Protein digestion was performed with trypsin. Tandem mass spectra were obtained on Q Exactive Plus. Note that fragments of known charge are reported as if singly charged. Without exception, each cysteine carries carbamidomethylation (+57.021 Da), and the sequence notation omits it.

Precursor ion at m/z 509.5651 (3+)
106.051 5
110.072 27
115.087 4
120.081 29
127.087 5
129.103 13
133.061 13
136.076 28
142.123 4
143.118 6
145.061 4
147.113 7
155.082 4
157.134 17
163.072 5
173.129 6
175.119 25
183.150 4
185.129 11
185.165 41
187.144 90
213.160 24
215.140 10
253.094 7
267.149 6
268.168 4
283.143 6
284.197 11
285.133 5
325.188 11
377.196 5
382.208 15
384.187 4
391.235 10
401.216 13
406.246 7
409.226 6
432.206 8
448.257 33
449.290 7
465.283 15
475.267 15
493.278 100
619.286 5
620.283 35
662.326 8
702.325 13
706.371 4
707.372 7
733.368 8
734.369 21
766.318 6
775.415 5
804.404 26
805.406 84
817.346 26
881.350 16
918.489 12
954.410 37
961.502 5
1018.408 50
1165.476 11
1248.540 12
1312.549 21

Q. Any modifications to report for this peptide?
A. Yes: oxidation on M7.

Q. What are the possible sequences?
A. TIFFHDM[Oxidation]SMPER
Certainty: very likely
Runners-up: n/a

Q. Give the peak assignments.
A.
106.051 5 ?
110.072 27 imm H
115.087 4 ?
120.081 29 imm F
127.087 5 ?
129.103 13 ?
133.061 13 ?
136.076 28 ?
142.123 4 ?
143.118 6 ?
145.061 4 ?
147.113 7 ?
155.082 4 ?
157.134 17 ?
163.072 5 ?
173.129 6 ?
175.119 25 y1
183.150 4 ?
185.129 11 ?
185.165 41 ?
187.144 90 a2
213.160 24 ?
215.140 10 b2
253.094 7 ?
267.149 6 ?
268.168 4 ?
283.143 6 ?
284.197 11 ?
285.133 5 ?
325.188 11 ?
377.196 5 ?
382.208 15 ?
384.187 4 y3-NH3
391.235 10 ?
401.216 13 y3
406.246 7 ?
409.226 6 ?
432.206 8 FFH internal
448.257 33 ?
449.290 7 ?
465.283 15 ?
475.267 15 ?
493.278 100 ?
619.286 5 y5
620.283 35 ?
662.326 8 ?
702.325 13 y6-CH4SO
706.371 4 ?
707.372 7 ?
733.368 8 ?
734.369 21 ?
766.318 6 y6
775.415 5 ?
804.404 26 ?
805.406 84 ?
817.346 26 y7-CH4SO
881.350 16 y7
918.489 12 ?
954.410 37 y8-CH4SO
961.502 5 ?
1018.408 50 y8
1165.476 11 y9
1248.540 12 y10-CH4SO
1312.549 21 y10

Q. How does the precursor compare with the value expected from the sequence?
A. Using the theoretical m/z of 509.5637, one obtains an error of +2.7 ppm.

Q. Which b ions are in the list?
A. b2.

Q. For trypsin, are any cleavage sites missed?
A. No missed sites.